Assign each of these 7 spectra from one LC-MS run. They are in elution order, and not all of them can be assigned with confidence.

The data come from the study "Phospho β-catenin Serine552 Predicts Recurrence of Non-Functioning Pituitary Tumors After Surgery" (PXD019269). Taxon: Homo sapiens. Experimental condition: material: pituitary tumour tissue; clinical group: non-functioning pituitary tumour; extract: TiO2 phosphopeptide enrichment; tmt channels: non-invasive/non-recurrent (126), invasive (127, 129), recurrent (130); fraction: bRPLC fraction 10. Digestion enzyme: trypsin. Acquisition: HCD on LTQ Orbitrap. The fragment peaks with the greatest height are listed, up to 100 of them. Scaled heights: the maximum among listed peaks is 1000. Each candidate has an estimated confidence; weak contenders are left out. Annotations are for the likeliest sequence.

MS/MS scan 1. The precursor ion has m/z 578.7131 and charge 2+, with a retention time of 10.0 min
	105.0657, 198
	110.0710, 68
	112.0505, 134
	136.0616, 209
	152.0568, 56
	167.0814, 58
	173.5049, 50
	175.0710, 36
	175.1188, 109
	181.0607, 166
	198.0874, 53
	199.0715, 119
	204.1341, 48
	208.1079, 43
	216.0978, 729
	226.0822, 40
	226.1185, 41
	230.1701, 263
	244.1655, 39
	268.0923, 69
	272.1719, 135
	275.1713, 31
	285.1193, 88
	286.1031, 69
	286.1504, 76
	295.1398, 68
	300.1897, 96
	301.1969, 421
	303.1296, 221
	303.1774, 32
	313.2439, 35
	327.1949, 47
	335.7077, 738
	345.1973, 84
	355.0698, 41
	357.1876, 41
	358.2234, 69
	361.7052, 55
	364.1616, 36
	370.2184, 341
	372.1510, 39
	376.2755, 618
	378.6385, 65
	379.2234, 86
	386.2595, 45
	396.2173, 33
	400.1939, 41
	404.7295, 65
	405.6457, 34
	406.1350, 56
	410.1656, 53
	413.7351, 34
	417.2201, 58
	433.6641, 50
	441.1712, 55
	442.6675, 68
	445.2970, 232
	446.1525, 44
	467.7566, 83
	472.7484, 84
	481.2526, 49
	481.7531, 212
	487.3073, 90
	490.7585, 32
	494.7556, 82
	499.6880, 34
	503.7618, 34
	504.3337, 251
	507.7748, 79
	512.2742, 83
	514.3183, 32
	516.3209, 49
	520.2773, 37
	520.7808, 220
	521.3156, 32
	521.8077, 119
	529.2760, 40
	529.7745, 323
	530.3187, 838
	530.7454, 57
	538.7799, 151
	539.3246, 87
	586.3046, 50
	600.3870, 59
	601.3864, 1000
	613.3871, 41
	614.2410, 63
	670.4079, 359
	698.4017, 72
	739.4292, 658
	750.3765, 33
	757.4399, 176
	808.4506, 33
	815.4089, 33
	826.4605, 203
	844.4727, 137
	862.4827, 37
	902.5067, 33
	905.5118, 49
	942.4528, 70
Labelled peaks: no assignments
Potential peptides: unknown
Precursor neutral mass: 1155.412 Da

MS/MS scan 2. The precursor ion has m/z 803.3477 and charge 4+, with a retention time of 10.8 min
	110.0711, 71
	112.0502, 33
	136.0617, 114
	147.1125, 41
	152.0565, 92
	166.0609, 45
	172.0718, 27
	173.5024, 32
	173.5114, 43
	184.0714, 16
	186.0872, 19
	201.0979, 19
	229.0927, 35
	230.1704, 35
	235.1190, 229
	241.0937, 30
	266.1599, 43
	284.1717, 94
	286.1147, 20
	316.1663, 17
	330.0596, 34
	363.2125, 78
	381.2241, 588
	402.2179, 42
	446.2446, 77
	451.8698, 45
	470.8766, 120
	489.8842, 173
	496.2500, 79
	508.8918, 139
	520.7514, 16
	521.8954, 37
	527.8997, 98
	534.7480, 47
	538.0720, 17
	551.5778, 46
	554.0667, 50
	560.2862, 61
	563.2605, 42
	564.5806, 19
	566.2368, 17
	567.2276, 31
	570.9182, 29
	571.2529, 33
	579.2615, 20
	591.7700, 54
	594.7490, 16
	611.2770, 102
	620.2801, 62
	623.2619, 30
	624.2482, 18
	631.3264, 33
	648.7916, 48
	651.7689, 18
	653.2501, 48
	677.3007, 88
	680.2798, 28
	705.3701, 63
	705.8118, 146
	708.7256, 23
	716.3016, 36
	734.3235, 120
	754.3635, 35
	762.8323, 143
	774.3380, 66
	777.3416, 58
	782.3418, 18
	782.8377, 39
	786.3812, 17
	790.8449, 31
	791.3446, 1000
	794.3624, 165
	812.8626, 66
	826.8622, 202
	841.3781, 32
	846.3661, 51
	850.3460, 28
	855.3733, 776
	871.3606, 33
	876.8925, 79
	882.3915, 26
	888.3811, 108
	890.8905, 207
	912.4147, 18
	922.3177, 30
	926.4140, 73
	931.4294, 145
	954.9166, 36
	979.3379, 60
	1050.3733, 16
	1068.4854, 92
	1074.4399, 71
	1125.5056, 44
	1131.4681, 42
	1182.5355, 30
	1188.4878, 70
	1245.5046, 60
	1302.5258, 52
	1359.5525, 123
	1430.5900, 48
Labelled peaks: no assignments
Potential peptides: no peptide assigned
Precursor neutral mass: 3209.362 Da

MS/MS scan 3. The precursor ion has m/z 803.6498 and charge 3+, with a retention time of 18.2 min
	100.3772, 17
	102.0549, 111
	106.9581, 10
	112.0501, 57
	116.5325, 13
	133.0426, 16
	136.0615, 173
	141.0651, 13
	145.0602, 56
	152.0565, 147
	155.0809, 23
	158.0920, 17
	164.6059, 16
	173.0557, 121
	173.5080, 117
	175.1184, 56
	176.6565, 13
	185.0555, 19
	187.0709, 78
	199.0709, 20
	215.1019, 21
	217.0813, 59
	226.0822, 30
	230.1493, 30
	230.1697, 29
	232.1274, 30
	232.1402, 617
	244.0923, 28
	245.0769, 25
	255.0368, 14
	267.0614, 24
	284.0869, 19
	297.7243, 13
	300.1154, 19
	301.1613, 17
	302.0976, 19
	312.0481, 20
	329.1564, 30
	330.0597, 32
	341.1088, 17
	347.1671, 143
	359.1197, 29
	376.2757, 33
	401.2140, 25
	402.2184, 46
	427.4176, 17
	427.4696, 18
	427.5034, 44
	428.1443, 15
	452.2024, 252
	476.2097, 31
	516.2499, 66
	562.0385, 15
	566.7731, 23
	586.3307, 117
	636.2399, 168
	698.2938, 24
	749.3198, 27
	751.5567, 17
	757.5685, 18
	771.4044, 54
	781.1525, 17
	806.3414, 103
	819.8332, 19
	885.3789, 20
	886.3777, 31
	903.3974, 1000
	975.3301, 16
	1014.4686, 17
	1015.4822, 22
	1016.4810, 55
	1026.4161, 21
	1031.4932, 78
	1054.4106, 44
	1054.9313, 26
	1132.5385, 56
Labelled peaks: no assignments
Potential peptides: no peptide assigned
Precursor neutral mass: 2407.928 Da

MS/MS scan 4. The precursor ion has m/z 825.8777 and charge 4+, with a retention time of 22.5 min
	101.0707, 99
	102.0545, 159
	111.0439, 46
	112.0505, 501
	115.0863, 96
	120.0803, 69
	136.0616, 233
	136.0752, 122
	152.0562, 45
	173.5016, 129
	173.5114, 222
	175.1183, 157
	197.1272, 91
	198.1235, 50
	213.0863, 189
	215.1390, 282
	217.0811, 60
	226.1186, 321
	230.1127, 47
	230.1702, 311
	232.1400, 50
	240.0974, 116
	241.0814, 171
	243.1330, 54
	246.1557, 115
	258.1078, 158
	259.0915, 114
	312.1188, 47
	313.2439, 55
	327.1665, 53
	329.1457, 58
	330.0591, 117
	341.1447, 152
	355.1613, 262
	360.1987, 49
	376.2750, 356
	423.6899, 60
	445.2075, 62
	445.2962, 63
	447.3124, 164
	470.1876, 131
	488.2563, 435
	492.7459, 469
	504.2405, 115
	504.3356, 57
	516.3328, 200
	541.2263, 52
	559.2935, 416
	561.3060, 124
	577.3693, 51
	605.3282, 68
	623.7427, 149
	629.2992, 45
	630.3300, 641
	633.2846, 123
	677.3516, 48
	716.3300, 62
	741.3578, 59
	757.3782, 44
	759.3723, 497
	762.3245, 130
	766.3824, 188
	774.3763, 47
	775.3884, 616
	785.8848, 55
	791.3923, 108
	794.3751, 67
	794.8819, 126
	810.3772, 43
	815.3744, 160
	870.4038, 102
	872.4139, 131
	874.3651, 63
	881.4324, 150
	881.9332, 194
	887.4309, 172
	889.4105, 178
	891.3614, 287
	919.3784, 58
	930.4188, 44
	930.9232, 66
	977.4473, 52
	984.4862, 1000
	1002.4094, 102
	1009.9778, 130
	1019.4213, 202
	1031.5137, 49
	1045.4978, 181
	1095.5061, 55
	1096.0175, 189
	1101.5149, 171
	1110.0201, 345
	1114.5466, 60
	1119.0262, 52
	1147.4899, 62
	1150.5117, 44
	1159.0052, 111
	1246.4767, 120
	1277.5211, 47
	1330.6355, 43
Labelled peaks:
| m/z | ion |
|---|---|
| 175.1183 | y1 +R |
| 232.1400 | y2 +G |
| 360.1987 | y3 +Q |
| 488.2563 | y5 +GA |
| 559.2935 | y6 +A |
| 630.3300 | y7 +A |
| 759.3723 | y8 +E |
| 887.4309 | y9 +Q |
| 984.4862 | y10 +P |
| 492.7459 | y10++ |
| 810.3772 | y21+++ |
| 561.3060 | b3 +[+229.1629]-TTE |
| 930.4188 | b13++ |
| 1159.0052 | b17++ |
| 741.3578 | y8-H2O |
| 870.4038 | y9-NH3 |
| 1095.5061 | y11-H2O |
| 774.3763 | b6-H3PO4 |
| 889.4105 | b7-H3PO4 |
| 775.3884 | b11-H3PO4++ |
| 815.3744 | b11-H2O++ |
| 881.4324 | b13-H3PO4++ |
| 1009.9778 | b15-H3PO4++ |
| 1045.4978 | b16-H3PO4++ |
| 1110.0201 | b17-H3PO4++ |
| 198.1235 | internal-PQ-CO |
| 213.0863 | internal-PD |
| 217.0811 | internal-SE |
| 226.1186 | internal-PQ |
| 230.1127 | internal-QE-CO |
| 240.0974 | internal-QE-H2O |
| 258.1078 | internal-QE |
| 329.1457 | internal-QEA |
| 341.1447 | internal-PDQ |
| 355.1613 | internal-EPQ |
| 445.2962 | internal-SK[+229.1629] |
| 470.1876 | internal-PDQE |
| 541.2263 | internal-PDQEA |
| 101.0707 | imm(Q) |
| 102.0545 | imm(E) |
| 230.1702 | tag ion |
| 881.9332 | b13-H3PO4++ 13C |
| 930.9232 | b13++ 13C |
Potential peptides:
1) [+229.1629]-TTES[+79.9663]GSDSESK[+229.1629]PDQEAEPQEAAGAQGR	70%
2) [+229.1629]-TTESGS[+79.9663]DSESK[+229.1629]PDQEAEPQEAAGAQGR	20%
Precursor neutral mass: 3299.482 Da

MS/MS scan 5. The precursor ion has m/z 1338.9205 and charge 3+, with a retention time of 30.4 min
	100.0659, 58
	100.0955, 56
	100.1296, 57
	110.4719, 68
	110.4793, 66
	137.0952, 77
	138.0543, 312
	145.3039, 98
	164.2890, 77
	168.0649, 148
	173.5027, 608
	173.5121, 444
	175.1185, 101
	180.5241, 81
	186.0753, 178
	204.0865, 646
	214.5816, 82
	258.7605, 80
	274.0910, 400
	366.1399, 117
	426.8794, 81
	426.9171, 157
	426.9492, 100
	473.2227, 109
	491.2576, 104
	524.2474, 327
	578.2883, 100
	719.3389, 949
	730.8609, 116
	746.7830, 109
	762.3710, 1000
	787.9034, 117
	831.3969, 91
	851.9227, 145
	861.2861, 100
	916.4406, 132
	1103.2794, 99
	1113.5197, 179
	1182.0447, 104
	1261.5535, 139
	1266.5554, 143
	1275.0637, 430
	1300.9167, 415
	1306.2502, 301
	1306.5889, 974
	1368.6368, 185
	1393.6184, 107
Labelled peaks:
| m/z | ion |
|---|---|
| 175.1185 | y1 +R |
| 491.2576 | y4 +TSQ |
| 578.2883 | y5 +S |
| 762.3710 | y7 +PS |
| 719.3389 | b5 |
| 524.2474 | b8++ +GRD |
| 730.8609 | b12++ |
| 851.9227 | b14++ +LE |
| 916.4406 | b15++ +E |
| 1275.0637 | b21++ |
| 831.3969 | y8-H3PO4 |
| 473.2227 | y9-H3PO4++ |
| 1113.5197 | y11-H3PO4 |
| 1368.6368 | y14-H3PO4 |
| 1266.5554 | b21-NH3++ |
| 1393.6184 | b24-H2O++ |
| 1306.2502 | precursor-H3PO4+++ |
| 1306.5889 | precursor-H3PO4+++ 13C |
Potential peptides:
1) [+229.1629]-GSETDGRDQTIALEEC[+57.0215]NQEGEPGTPANS[+79.9663]PSSTSQR	90%
Chemical formula: C153[13C]4H254N48[15N]O70PS; Calculated mass: 4013.7385 Da; Cleavages seen: 10 of 34; Precursor neutral mass: 4013.740 Da; Order not fixed by the main ion series: G1-D5, G6-D8, Q9-A12, L13-E14, C16-E21, P22-S28, P29-S30, T32-Q34

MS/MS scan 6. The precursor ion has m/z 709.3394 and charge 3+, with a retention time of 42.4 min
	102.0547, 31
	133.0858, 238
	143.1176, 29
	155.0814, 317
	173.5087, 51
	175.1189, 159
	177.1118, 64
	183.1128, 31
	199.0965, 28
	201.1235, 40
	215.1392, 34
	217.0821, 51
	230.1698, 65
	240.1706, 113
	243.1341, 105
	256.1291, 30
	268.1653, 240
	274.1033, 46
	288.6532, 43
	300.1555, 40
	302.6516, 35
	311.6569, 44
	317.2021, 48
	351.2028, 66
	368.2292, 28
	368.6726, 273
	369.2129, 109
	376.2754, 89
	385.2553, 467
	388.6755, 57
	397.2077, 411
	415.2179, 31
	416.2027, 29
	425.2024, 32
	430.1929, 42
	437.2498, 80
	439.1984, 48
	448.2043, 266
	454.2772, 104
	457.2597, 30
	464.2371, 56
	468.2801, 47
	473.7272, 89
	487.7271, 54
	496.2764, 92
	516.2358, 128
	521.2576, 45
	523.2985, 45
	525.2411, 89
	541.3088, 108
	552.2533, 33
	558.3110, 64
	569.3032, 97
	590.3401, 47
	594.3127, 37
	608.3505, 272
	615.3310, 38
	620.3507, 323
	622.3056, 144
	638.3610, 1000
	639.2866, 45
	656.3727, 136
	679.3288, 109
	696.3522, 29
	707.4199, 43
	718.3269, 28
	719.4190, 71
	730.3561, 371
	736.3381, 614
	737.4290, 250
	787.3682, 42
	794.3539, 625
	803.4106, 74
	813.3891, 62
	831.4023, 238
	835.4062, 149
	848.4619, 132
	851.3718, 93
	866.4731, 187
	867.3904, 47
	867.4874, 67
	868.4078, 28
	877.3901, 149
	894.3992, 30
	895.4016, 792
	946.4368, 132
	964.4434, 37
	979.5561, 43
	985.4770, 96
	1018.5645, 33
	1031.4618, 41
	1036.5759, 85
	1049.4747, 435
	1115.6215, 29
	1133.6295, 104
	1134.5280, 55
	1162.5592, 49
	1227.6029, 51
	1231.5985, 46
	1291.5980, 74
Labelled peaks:
| m/z | ion |
|---|---|
| 175.1189 | y1 +R |
| 385.2553 | y3 +PL |
| 552.2533 | y4 +S[+79.9663] |
| 639.2866 | y5 +S |
| 736.3381 | y6 +P |
| 368.6726 | y6++ |
| 835.4062 | y7 +V |
| 964.4434 | y8 +E |
| 1231.5985 | y11 +PGL |
| 317.2021 | b1 +[+229.1629]-S |
| 464.2371 | b2 +M[+15.9949] |
| 521.2576 | b3 +G |
| 622.3056 | b4 +T |
| 679.3288 | b5 +G |
| 794.3539 | b6 +D |
| 895.4016 | b7 +T |
| 1049.4747 | b9 +PG |
| 1162.5592 | b10 +L |
| 1291.5980 | b11 +E |
| 368.2292 | y3-NH3 |
| 454.2772 | y4-H3PO4 |
| 541.3088 | y5-H3PO4 |
| 638.3610 | y6-H3PO4 |
| 718.3269 | y6-H2O |
| 737.4290 | y7-H3PO4 |
| 866.4731 | y8-H3PO4 |
| 946.4368 | y8-H2O |
| 473.7272 | y8-H2O++ |
| 979.5561 | y9-H3PO4 |
| 1036.5759 | y10-H3PO4 |
| 1133.6295 | y11-H3PO4 |
| 457.2597 | b3-CH4SO |
| 558.3110 | b4-CH4SO |
| 615.3310 | b5-CH4SO |
| 730.3561 | b6-CH4SO |
| 831.4023 | b7-CH4SO |
| 877.3901 | b7-H2O |
| 985.4770 | b9-CH4SO |
| 1031.4618 | b9-H2O |
| 1227.6029 | b11-CH4SO |
| 594.3127 | a4 |
| 155.0814 | internal-PG |
| 215.1392 | internal-LE-CO |
| 217.0821 | internal-DT |
| 243.1341 | internal-LE |
| 256.1291 | internal-TPG |
| 268.1653 | internal-PGL |
| 274.1033 | internal-TGD |
| 300.1555 | internal-GLE |
| 369.2129 | internal-TPGL |
| 397.2077 | internal-PGLE |
| 496.2764 | internal-PGLEV |
| 102.0547 | imm(E) |
| 230.1698 | tag ion |
Potential peptides:
1) [+229.1629]-SM[+15.9949]GTGDTPGLEVPSS[+79.9663]PLR	99%
Chemical formula: C83[13C]4H146N22[15N]O34PS; Calculated mass: 2124.9965 Da; Cleavages seen: 15 of 17; Precursor neutral mass: 2124.996 Da; Order not fixed by the main ion series: P8-G9, P16-L17

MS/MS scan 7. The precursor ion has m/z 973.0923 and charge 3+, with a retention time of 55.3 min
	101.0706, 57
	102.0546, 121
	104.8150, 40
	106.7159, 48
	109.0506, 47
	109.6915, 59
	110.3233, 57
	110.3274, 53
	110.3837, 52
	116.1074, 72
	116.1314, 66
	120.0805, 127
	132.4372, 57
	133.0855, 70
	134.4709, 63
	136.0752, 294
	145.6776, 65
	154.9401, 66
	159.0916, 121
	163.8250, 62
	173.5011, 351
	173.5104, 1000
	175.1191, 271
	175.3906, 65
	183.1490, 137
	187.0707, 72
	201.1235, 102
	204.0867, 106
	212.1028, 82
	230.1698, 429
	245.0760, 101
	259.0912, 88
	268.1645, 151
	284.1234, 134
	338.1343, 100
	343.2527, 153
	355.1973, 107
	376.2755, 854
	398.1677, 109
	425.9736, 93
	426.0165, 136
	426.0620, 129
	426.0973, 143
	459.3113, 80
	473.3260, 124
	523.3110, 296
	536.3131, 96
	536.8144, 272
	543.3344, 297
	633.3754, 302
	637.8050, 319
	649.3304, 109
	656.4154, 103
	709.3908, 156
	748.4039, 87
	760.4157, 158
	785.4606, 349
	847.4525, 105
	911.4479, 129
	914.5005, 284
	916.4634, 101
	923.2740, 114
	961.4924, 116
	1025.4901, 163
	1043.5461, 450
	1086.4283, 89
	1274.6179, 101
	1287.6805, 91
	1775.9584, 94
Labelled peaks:
| m/z | ion |
|---|---|
| 376.2755 | y1 +K[+229.1629] |
| 523.3110 | y2 +M[+15.9949] |
| 709.3908 | y3 +W |
| 355.1973 | y3++ |
| 911.4479 | y5 +SD |
| 1025.4901 | y6 +N |
| 343.2527 | b1 +[+229.1629]-I |
| 543.3344 | b3 +AE |
| 656.4154 | b4 +L |
| 785.4606 | b5 +E |
| 914.5005 | b6 +E |
| 1043.5461 | b7 +E |
| 459.3113 | y2-CH4SO |
| 760.4157 | y4-CH4SO |
| 847.4525 | y5-CH4SO |
| 961.4924 | y6-CH4SO |
| 101.0706 | imm(Q) |
| 102.0546 | imm(E) |
| 159.0916 | imm(W) |
| 230.1698 | tag ion |
Potential peptides:
1) [+229.1629]-IAELEEEQS[+79.9663]QGS[+79.9663]TTNSDWM[+15.9949]K[+229.1629]	45%
2) [+229.1629]-IAELEEEQS[+79.9663]QGST[+79.9663]TNSDWM[+15.9949]K[+229.1629]	15%
3) [+229.1629]-IAELEEEQSQGS[+79.9663]T[+79.9663]TNSDWM[+15.9949]K[+229.1629]	15%
4) [+229.1629]-IAELEEEQSQGS[+79.9663]TT[+79.9663]NSDWM[+15.9949]K[+229.1629]	10%
Precursor neutral mass: 2916.255 Da